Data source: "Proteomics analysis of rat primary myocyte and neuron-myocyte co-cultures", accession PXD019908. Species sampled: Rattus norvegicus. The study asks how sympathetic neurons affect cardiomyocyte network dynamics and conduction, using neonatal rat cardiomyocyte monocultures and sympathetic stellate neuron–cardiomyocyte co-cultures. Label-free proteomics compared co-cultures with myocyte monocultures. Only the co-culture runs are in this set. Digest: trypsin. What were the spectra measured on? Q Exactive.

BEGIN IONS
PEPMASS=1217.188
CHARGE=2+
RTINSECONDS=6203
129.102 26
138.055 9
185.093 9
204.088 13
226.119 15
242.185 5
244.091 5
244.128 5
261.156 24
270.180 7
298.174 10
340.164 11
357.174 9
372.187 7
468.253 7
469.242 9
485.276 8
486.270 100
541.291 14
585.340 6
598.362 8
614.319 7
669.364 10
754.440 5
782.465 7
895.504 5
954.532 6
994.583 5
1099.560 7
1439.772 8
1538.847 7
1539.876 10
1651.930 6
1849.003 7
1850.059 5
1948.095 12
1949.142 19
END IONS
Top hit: (ac)-AALKDQLIVNLLKEEQVPQNK (prob. 0.99)
Molecular formula: C108H185N29O34
Calculated mass: 2432.3639 Da
Intensity explained: 72%
Bond coverage: 11 of 20
Measured neutral mass: 2432.361 Da
Residues whose order the peaks leave open: A1-A2, K4-D5, N10-L12, K13-Q16, P18-Q19, N20-K21
Marked peaks:
261.16 y2
486.27 y4
585.34 y5
1099.56 y9
1439.77 y12
1538.85 y13
1651.93 y14
185.09 b2
298.17 b3
541.29 b5
669.36 b6
994.58 b9
1948.10 b17
129.10 y1-H2O
244.13 y2-NH3
372.19 y3-NH3
468.25 y4-H2O
469.24 y4-NH3
270.18 a3
226.12 int PQ
242.19 int LK
244.09 int DQ
357.17 int DQL